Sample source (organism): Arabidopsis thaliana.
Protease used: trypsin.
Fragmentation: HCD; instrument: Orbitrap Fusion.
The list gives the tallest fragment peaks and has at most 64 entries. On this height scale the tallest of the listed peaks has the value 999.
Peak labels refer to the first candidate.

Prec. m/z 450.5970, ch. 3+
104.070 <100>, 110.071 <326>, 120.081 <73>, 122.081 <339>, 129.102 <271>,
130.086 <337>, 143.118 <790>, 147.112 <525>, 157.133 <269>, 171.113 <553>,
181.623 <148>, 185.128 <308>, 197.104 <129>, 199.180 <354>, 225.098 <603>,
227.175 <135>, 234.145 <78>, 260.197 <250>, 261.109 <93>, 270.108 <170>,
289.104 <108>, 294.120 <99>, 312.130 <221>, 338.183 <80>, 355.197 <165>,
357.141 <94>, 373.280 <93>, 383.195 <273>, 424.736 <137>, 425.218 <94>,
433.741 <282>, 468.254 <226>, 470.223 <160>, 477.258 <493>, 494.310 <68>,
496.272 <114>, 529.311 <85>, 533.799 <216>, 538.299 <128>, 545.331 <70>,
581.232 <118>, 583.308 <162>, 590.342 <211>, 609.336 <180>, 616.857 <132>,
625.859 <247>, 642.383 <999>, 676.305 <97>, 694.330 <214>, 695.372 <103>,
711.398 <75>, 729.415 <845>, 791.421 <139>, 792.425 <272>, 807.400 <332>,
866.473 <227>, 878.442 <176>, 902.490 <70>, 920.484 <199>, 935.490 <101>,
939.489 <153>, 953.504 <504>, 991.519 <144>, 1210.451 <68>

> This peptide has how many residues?
Residues: 13.

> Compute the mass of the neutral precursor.
The expression (m/z − 1.00728) × 3 evaluates to 1348.769 Da.

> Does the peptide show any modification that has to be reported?
Modifications to report: none.

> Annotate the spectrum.
147.112: y1
260.197: y2
373.280: y3
545.331: y5
642.383: y6
729.415: y7
866.473: y8
433.741: y8^2+
953.504: y9
477.258: y9^2+
533.799: y10^2+
590.342: y11^2+
625.859: y12^2+
171.113: b2
129.102: y1-18
130.086: y1-17
711.398: y7-18
424.736: y8-18^2+
935.490: y9-18
468.254: y9-18^2+
616.857: y12-18^2+
143.118: a2
157.133: int(AL-28)
185.128: int(AL)
197.104: int(SH-28)
199.180: int(LI-28)
225.098: int(SH)
227.175: int(LI)
270.108: int(PGD)
294.120: int(SHS-18)
312.130: int(SHS)
338.183: int(ISH)
357.141: int(SPGD)
383.195: int(PGDI)
425.218: int(ISHS)
110.071: imm H

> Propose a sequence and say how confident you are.
VALISHSPGDIIK - 0.99

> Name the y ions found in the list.
y1, y2, y3, y5, y6, y7, y8, y9, y10, y11 and y12.

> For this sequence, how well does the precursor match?
Against the calculated m/z of 450.5978, the error is -1.7 ppm.